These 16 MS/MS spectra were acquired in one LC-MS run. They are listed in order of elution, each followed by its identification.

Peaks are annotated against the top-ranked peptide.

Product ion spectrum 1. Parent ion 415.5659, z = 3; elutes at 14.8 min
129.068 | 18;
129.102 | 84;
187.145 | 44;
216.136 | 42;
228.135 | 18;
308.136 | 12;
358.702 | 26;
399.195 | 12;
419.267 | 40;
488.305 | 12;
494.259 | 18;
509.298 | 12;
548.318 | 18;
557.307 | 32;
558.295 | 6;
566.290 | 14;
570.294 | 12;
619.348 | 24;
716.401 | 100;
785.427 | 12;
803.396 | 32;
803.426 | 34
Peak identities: y7 at 716.401; y1-H2O at 129.102; internal SK at 216.136; y4 at 419.267; y8 at 803.426; y11-H2O(2+) at 557.307; y7(2+) at 358.702; y6 at 619.348; b2 at 228.135; y5 at 548.318; y8-H2O at 785.427; internal PAEGSK at 570.294
Candidates: {"LNTLSPAEGSKK": "90%"}

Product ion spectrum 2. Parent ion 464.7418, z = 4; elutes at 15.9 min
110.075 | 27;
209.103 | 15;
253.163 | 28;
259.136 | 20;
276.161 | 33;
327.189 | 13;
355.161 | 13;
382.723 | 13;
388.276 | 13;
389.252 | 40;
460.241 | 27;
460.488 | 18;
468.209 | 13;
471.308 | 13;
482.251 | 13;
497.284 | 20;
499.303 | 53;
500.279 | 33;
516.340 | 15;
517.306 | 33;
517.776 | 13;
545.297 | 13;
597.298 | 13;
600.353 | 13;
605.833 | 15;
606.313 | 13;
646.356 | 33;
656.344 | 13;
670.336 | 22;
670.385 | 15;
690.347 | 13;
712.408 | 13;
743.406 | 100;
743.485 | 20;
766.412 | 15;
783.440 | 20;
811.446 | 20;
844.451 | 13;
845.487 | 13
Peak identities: y6 at 743.406; b4 at 499.303; y3 at 389.252; y4-NH3 at 500.279; y4 at 517.306; y5 at 646.356; b2-NH3 at 253.163; precursor-H2O(4+) at 460.241; b12(2+) at 670.336; y2-NH3 at 259.136; b8-CH4SO at 811.446; precursor-NH3(4+) at 460.488; internal AH at 209.103; internal PEQ at 355.161; a4 at 471.308; y8-H2O(2+) at 482.251; y9-H2O(2+) at 517.776; b11-NH3(2+) at 597.298; y7 at 844.451
Candidates: {"IRTQM[+15.9949]SAAHTPEQITR": "90%"}

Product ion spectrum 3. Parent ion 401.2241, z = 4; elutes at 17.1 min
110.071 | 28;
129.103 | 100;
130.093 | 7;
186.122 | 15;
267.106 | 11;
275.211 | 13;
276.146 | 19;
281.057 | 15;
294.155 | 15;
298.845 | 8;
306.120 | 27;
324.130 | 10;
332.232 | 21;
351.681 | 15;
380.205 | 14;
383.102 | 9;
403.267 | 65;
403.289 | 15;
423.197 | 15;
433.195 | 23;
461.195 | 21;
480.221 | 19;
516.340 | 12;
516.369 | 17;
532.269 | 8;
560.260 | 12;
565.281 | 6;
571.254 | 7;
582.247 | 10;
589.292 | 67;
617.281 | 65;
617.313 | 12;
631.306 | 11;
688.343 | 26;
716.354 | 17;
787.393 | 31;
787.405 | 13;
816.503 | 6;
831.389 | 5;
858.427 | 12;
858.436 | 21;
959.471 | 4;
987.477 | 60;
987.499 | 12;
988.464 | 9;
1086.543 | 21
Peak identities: a2 at 129.103; a6 at 589.292; y4 at 403.267; b6 at 617.281; b10 at 987.477; b8 at 787.393; immonium H at 110.071; internal HEG-H2O at 306.120; b11 at 1086.543; internal HEGH at 461.195; y3 at 332.232; b3-H2O at 276.146; b5 at 480.221; b7 at 716.354; b3 at 294.155; b4 at 423.197; y2 at 275.211; y5 at 516.340; b9 at 858.427; internal HEG at 324.130; a10 at 959.471
Candidates: {"GVHEGHVAAEVIAGKK": "99%"}

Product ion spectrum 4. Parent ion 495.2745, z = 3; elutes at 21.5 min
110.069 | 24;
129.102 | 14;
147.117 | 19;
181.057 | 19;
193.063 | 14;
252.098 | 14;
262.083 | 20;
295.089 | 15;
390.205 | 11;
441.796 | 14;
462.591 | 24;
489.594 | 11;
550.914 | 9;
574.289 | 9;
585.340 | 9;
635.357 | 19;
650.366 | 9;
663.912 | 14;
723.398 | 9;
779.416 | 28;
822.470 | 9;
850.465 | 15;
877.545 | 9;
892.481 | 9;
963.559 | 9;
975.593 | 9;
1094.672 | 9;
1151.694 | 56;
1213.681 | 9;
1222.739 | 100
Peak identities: y11 at 1222.739; y10 at 1151.694; immonium H at 110.069; b2 at 262.083; y1-H2O at 129.102; precursor-NH3(3+) at 489.594; y9 at 1094.672
Candidates: {"NM[+15.9949]AGSLVRHEIIK": "90%"}

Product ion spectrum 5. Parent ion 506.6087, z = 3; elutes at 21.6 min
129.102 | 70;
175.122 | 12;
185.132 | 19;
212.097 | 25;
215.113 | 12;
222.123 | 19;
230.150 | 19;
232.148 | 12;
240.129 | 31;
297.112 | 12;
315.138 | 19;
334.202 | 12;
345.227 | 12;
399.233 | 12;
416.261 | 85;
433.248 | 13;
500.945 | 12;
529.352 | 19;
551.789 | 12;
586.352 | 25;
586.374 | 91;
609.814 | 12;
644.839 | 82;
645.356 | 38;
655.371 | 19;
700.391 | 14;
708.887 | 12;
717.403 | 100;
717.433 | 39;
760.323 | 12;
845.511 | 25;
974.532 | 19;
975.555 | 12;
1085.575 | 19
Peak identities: y7 at 717.403; y6 at 586.374; y4 at 416.261; y12(2+) at 644.839; y8 at 845.511; y9 at 974.532; y10-NH3 at 1085.575; internal LA at 185.132; b2 at 230.150; y5 at 529.352; y7-NH3 at 700.391; y1 at 175.122; y2-NH3 at 215.113; y3 at 345.227; y4-NH3 at 399.233; precursor-NH3(3+) at 500.945; b10(2+) at 551.789; y13(2+) at 708.887
Candidates: {"TKADQEKMGLALGR": "99%"}

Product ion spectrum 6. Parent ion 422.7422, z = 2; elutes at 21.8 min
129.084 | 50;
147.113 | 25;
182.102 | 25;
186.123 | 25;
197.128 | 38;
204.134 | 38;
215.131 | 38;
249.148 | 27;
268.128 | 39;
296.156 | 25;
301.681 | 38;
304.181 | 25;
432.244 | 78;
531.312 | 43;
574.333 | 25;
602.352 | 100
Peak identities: y6 at 602.352; y4 at 432.244; y5 at 531.312; y2 at 204.134; y6(2+) at 301.681; y1 at 147.113; y2-H2O at 186.123; b3-H2O at 296.156
Candidates: {"ELAVEVGK": "99%"}

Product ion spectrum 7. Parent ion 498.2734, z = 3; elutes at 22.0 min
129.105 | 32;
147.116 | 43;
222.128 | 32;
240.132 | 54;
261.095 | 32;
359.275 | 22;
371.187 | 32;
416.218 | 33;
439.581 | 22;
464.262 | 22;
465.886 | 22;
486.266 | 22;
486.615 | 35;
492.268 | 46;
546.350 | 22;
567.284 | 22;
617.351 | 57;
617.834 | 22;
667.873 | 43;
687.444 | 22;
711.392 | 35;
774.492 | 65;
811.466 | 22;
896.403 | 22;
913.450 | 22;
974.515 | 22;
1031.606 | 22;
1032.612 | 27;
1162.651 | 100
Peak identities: y10 at 1162.651; y11(2+) at 617.351; precursor-H2O(3+) at 492.268; y12(2+) at 667.873; y13(2+) at 711.392; internal SNTI at 416.218; y9+i at 1032.612; y6 at 687.444; y9 at 1031.606
Candidates: {"ASTAMEKSNTIVLK": "90%"}

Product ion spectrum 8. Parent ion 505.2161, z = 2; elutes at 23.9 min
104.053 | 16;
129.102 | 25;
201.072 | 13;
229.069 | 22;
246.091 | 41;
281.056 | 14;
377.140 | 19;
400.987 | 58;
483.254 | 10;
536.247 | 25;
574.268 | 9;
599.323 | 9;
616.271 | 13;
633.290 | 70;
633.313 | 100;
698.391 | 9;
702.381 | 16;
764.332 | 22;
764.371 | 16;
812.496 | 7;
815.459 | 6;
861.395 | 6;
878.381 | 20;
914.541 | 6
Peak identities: y5 at 633.313; b2 at 246.091; y4 at 536.247; b2-NH3 at 229.069; y6 at 764.332; y7 at 878.381; immonium M at 104.053; y5-NH3 at 616.271
Candidates: {"MNMPMTER": "99%"}

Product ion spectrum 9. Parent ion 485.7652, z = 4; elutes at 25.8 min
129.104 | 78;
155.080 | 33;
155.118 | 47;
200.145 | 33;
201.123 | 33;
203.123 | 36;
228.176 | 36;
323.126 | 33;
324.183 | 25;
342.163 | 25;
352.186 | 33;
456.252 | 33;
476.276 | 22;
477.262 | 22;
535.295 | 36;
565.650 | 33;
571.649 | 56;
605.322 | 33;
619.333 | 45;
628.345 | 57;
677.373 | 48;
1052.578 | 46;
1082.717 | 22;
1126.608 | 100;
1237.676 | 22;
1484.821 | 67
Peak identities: y11 at 1126.608; y14 at 1484.821; y16(3+) at 571.649; y13(2+) at 677.373; y10-NH3 at 1052.578; y12-NH3(2+) at 619.333; y10(2+) at 535.295; a2 at 200.145; b4 at 456.252; y5 at 605.322; y4 at 476.276; y12-NH3 at 1237.676
Candidates: {"NLEVMVKGPGPGRESTIR": "90%"}

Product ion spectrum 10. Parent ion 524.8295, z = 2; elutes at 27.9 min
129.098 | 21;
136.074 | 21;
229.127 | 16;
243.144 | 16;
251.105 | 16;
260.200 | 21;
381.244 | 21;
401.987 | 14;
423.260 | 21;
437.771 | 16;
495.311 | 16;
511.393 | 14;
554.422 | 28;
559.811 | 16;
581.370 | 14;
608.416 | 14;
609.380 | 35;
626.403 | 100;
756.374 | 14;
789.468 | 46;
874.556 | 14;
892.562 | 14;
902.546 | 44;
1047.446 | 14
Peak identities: b5 at 626.403; b6 at 789.468; b7 at 902.546; b5-NH3 at 609.380; y3 at 423.260; immonium Y at 136.074; y2 at 260.200; y7-H2O(2+) at 437.771; y7 at 892.562; y7-H2O at 874.556
Candidates: {"RKLLDYLK": "95%"}

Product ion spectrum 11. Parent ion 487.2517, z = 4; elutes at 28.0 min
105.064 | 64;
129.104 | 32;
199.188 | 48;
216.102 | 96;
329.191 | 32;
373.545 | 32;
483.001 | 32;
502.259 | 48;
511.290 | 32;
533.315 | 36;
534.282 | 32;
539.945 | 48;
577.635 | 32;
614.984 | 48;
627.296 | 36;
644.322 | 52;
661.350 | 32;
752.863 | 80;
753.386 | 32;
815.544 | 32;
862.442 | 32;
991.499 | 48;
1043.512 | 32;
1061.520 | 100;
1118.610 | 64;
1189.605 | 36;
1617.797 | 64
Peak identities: y9 at 1061.520; b2 at 216.102; y13(2+) at 752.863; y14 at 1617.797; y14(3+) at 539.945; y4 at 533.315; y10 at 1189.605; y1-H2O at 129.104; precursor-NH3(4+) at 483.001; b10-H2O(2+) at 534.282; y15(3+) at 577.635; y5 at 661.350; y9-H2O at 1043.512
Candidates: {"SQILDEAKAEAEQERTK": "90%"}

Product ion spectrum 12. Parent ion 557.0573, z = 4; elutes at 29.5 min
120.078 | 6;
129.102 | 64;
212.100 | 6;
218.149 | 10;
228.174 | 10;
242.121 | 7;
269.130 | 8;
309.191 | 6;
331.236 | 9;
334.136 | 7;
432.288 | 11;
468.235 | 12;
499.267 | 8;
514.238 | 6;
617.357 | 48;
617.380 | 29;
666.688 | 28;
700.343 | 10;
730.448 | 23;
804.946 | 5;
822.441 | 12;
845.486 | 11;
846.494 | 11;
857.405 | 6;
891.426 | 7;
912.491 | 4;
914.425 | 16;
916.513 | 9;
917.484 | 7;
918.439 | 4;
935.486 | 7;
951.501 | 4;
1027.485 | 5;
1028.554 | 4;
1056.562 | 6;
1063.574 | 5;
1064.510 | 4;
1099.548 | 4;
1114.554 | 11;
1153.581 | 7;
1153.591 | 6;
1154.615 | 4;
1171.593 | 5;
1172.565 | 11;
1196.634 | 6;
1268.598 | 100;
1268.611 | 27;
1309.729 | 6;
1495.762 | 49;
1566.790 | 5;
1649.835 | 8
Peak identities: y1-H2O at 129.102; b14 at 1495.762; y6 at 617.357; y19(3+) at 666.688; y7 at 730.448; y15(2+) at 822.441; y4 at 432.288; y8+i at 846.494; y8 at 845.486; y2 at 218.149; b2 at 228.174; y3 at 331.236; y9 at 916.513; b14(3+) at 499.267; y6(2+) at 309.191; b12 at 1309.729; b15(2+) at 804.946; y10 at 1063.574
Candidates: {"VKPGSLGHRETFADIGQTLAK": "99%"}

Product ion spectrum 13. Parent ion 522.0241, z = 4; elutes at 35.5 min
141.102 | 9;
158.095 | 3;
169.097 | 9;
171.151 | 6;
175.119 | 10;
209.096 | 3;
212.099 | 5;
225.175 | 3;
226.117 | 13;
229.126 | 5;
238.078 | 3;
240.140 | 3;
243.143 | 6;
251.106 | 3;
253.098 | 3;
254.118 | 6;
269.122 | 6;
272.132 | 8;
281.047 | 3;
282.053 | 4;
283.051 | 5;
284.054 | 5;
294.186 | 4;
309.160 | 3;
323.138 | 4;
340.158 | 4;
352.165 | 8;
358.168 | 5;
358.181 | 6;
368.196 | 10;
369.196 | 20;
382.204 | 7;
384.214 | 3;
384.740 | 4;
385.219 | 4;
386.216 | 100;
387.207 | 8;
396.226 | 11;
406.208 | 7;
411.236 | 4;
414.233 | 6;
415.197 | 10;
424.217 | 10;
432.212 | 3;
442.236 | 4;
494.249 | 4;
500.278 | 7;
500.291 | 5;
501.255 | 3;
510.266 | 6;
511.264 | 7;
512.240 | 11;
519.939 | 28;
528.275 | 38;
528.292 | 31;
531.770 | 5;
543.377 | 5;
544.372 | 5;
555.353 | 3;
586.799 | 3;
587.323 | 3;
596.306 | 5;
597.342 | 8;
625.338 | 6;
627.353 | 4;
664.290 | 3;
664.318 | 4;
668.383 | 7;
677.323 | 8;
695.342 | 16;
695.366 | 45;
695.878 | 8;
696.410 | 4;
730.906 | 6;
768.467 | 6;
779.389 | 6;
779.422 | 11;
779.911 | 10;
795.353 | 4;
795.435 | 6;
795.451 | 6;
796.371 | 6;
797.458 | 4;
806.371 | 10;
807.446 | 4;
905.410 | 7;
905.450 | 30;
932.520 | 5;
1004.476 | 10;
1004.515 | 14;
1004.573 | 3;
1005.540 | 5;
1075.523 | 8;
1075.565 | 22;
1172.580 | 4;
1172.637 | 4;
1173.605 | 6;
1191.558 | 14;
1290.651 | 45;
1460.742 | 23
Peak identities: y3 at 386.216; y11(2+) at 695.366; y10 at 1290.651; b5 at 528.275; y13(3+) at 519.939; y12 at 1460.742; y9 at 1191.558; b2-NH3 at 226.117; y1 at 175.119; b4 at 415.197; internal PA-CO at 141.102; internal PA at 169.097; y2-NH3 at 272.132; b8 at 795.435; b2 at 243.143; internal KDGI at 414.233; b5-H2O at 510.266; b6 at 625.338; y13(2+) at 779.389; y8(2+) at 531.770; b3 at 358.168; b10-H2O at 1005.540; internal VER at 385.219; y5 at 664.318; b3-H2O at 340.158; y1-NH3 at 158.095
Candidates: {"NKDGIPAVVERLEYDPNR": "99%"}

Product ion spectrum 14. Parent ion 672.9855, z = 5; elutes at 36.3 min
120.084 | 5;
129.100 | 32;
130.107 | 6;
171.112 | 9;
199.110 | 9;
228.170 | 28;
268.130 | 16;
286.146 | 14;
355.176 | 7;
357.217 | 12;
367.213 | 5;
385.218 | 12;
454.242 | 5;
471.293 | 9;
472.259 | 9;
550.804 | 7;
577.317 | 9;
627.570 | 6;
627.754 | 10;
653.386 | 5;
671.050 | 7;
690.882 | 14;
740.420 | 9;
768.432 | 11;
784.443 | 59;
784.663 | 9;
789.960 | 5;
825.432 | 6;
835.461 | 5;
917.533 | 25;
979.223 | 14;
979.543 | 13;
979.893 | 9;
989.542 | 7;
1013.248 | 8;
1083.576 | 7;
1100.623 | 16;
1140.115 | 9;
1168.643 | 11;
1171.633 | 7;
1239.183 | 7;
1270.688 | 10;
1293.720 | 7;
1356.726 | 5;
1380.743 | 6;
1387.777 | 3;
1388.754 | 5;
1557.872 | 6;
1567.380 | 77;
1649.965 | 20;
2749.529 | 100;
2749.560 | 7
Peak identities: y27 at 2749.529; y31(2+) at 1567.380; b2 at 228.170; y17 at 1649.965; y14(2+) at 690.882; y29(3+) at 979.223; y8 at 768.432; internal AV at 171.112; internal PT at 199.110; y5 at 471.293; y15(2+) at 740.420; y13 at 1293.720; y14 at 1380.743; y16(2+) at 789.960; immonium F at 120.084
Candidates: {"VKPTSVPAFRPGAQFKAVVSGAQRLPAEGPAVK": "90%"}

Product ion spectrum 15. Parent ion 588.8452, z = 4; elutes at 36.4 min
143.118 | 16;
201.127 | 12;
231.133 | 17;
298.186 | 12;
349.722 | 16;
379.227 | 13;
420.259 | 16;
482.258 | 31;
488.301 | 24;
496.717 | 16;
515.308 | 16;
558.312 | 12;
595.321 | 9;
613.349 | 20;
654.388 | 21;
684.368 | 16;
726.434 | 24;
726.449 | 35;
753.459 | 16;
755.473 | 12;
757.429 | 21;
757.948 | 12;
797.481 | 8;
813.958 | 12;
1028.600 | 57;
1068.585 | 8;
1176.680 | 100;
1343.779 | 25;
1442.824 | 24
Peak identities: precursor(2+) at 1176.680; y9 at 1028.600; b4-H2O at 482.258; y13 at 1442.824; y4 at 488.301; b6 at 726.434; y14(2+) at 757.429; internal PESKVL at 654.388; b5 at 613.349; y6-NH3(2+) at 349.722; b7(2+) at 420.259; y10(2+) at 558.312; y15(2+) at 813.958
Candidates: {"AYKHILIAVDLSPESKVLVEK": "90%"}

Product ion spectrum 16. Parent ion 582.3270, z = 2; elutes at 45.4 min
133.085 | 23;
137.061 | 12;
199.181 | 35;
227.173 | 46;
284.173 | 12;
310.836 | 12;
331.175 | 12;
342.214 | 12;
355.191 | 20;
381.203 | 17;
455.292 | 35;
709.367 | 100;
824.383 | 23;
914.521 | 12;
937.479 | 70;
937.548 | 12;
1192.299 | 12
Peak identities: y7 at 709.367; y9 at 937.479; b2 at 227.173; a2 at 199.181; b4 at 455.292; y8 at 824.383; y7(2+) at 355.191
Candidates: {"LLLDPGFGFGK": "90%"}

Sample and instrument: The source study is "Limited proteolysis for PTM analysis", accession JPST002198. Purified protein subjected to limited proteolysis with trypsin; peptides analysed by LC-MS/MS on a TripleTOF 5600. Peptides were generated by digestion with trypsin. The experiment used TripleTOF 5600 as its mass spectrometer.